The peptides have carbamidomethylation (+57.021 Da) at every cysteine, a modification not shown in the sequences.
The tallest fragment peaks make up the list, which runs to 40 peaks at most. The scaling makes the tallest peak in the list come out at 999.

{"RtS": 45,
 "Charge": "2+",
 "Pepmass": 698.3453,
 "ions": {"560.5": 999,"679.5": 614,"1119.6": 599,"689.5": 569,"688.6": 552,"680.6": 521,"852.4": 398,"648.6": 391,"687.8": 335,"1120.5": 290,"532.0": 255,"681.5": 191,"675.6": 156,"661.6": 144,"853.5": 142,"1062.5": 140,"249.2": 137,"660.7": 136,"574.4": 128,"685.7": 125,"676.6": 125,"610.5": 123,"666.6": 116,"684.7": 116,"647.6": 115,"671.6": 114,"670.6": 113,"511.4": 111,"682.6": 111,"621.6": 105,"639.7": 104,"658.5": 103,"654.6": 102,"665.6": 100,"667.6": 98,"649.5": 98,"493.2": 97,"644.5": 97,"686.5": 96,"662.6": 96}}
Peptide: YIGPIYDEAQAR - 0.90
Chemical formula: C63H94N16O20
Monoisotopic mass: 1394.6830 Da
Explained intensity: 34%
Residues whose order the peaks leave open: Y1-I2, P4-I5, Y6-D7, E8-R12
Ions assigned:
560.5	y10++
1119.6	y10+
852.4	y7+
1120.5	y10+ isotope
532.0	y9++
853.5	y7+ isotope
1062.5	y9+
249.2	a2+
574.4	y5+

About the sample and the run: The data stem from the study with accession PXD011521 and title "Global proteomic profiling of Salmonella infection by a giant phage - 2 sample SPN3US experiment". The protease used was trypsin. MS instrument: LTQ Orbitrap Velos. Fragment m/z values are accurate only to about 0.5.